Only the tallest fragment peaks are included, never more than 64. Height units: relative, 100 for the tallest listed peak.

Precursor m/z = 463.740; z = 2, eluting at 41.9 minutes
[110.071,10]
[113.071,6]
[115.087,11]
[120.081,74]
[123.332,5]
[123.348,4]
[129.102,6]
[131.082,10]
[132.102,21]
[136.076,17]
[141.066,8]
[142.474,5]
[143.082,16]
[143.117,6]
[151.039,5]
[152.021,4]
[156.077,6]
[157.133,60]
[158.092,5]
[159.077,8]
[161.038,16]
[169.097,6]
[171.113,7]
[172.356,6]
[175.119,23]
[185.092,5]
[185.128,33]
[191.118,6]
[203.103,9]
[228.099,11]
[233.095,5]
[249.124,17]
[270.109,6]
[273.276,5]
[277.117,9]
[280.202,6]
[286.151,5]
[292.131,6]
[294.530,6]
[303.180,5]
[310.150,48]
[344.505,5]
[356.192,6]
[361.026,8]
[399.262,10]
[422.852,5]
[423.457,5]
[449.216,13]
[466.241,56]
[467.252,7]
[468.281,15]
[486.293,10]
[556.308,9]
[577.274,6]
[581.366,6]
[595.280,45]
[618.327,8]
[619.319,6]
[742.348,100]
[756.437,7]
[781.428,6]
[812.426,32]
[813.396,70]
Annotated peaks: imm(F) at 120.081; imm(Y) at 136.076; a2 at 157.133; y1-NH3 at 158.092; y1 at 175.119; b2 at 185.128; FE-CO internal at 249.124; FE internal at 277.117; y2-NH3 at 286.151; YQ internal at 292.131; y2 at 303.180; y3-NH3 at 449.216; y3 at 466.241; y4-H2O at 577.274; y4 at 595.280; y5 at 742.348; y6 at 813.396
First choice: LAFEYQR, probability 99%
PTMs: none | Calculated mass: 925.4658 Da | Share of listed intensity explained: 56% | Protein match: 2-oxoadipate dehydrogenase complex component E1 (DHTKD1, Q96HY7) | Taxon: Homo sapiens | Observed mass: 925.465 Da

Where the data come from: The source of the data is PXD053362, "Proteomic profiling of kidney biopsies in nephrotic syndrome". Material from Homo sapiens was analysed. The sample: material: laser-microdissected kidney biopsy tissue (FFPE); clinical group: idiopathic nephrotic syndrome. The proteins were cleaved with trypsin. Setup: Orbitrap Exploris 480, HCD.